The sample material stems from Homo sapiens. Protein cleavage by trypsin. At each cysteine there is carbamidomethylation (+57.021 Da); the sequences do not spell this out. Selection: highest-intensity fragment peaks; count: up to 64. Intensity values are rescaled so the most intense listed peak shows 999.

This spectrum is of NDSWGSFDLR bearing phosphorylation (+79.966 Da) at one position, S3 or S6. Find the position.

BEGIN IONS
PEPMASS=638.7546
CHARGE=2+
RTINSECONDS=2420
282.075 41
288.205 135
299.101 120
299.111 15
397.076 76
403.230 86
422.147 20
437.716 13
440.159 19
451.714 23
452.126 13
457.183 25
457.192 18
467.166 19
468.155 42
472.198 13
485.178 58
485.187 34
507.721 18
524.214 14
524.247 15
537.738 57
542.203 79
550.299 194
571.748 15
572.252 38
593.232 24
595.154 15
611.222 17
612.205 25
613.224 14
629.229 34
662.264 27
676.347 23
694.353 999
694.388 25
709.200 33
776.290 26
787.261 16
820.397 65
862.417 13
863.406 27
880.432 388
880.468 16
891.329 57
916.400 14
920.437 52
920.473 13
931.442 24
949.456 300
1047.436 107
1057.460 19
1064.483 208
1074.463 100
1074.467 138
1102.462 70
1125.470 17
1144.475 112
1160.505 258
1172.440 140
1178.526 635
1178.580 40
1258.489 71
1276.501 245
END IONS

Ion(s) b3 at 397.076, y6 at 694.353 and y7 at 880.432: match for S3, no match for S6. Modified at S3: NDS[Phospho]WGSFDLR.

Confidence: secure, 99%
Fragment ions: 288.205 is y2; 403.230 is y3; 550.299 is y4; 694.353 is y6; 880.432 is y7; 1047.436 is y8; 524.214 is y8^2+; 397.076 is b3; 676.347 is y6-H2O; 862.417 is y7-H2O; 863.406 is y7-NH3; 949.456 is y8-H3PO4; 1064.483 is y9-H3PO4; 299.101 is b3-H3PO4; 485.178 is b4-H3PO4; 542.203 is b5-H3PO4; 629.229 is b6-H3PO4; 709.200 is b6-H2O; 891.329 is b8-H3PO4; 1276.501 is precursor